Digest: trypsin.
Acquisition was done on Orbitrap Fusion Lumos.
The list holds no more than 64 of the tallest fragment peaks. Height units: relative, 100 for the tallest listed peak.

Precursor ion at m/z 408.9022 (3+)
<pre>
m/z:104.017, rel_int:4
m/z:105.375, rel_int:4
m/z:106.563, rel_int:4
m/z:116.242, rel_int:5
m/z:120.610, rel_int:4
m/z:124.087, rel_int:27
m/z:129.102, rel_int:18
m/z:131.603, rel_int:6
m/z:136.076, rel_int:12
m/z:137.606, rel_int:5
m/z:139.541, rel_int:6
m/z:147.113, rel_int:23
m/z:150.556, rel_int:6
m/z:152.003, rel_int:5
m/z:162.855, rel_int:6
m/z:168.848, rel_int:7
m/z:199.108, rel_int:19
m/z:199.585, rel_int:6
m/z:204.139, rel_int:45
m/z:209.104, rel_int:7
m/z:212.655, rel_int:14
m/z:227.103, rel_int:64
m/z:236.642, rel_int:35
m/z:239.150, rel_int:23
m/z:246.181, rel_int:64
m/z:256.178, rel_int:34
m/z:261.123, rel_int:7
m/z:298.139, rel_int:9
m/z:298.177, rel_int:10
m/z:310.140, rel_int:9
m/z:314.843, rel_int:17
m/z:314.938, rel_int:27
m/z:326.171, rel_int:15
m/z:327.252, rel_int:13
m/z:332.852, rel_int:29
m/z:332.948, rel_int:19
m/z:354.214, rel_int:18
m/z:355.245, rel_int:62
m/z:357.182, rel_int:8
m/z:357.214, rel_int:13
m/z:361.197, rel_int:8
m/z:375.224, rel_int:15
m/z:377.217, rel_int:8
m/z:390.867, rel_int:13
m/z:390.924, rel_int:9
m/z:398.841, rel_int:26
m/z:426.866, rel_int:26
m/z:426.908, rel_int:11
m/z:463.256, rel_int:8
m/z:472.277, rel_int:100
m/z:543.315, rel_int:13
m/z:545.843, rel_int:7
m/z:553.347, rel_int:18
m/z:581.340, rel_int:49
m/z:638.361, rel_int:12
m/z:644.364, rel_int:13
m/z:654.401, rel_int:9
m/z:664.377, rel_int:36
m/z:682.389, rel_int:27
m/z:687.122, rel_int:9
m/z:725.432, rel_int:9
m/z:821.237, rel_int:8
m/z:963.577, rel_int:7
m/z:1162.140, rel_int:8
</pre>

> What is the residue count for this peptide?
11 amino acid residues.

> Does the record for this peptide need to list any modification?
The answer is no.

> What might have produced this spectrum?
VRVPETAPEVK - very strong, 99%

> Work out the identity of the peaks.
- y1-H2O, 129.102
- y1, 147.113
- internal PE-CO, 199.108
- internal PE, 227.103
- y4^2, 236.642
- b2-NH3, 239.150
- y2, 246.181
- b2, 256.178
- internal APE, 298.139
- internal VPE, 326.171
- a3, 327.252
- b3, 355.245
- y3-H2O, 357.214
- y3, 375.224
- b7^2, 377.217
- y4, 472.277
- y5, 543.315
- a5, 553.347
- b5, 581.340
- y6, 644.364
- b6-H2O, 664.377
- b6, 682.389